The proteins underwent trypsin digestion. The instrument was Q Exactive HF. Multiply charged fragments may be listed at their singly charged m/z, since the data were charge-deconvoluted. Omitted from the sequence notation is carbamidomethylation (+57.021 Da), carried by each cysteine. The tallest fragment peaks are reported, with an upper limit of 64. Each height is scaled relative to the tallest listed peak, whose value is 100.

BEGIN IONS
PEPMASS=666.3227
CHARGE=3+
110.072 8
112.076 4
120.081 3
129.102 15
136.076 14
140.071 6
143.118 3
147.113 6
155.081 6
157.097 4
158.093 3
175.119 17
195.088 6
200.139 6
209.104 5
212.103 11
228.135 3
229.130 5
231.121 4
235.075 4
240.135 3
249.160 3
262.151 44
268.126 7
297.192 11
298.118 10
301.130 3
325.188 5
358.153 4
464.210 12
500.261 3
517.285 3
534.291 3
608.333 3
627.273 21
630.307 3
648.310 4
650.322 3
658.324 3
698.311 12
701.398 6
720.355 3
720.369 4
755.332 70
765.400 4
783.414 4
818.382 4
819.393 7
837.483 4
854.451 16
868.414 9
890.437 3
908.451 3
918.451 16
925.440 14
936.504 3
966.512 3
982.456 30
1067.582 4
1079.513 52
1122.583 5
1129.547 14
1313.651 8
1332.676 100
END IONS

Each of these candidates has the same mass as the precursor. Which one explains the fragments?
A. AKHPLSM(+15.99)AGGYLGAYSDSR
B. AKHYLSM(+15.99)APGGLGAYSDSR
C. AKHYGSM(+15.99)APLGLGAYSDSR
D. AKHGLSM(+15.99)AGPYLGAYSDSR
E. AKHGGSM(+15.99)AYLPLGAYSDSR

Pick B, AKHYLSM(+15.99)APGGLGAYSDSR. Matched b and y ions: 10 for A, 14 for B, 12 for C, 10 for D and 10 for E.

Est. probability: 0.98
Fragment matches: imm(H) = 110.072; imm(Y) = 136.076; int(PG) = 155.081; y1-17 = 158.093; y1 = 175.119; b2 = 200.139; int(PGG) = 212.103; int(GGL) = 228.135; int(SM(+15.99)) = 235.075; y2 = 262.151; int(HY) = 301.130; int(PGGL) = 325.188; y4 = 464.210; b4 = 500.261; y5 = 627.273; y6 = 698.311; y7 = 755.332; b7-64 = 783.414; b8-64 = 854.451; y8 = 868.414; b8 = 918.451; y9 = 925.440; y10 = 982.456; y11 = 1079.513; b11 = 1129.547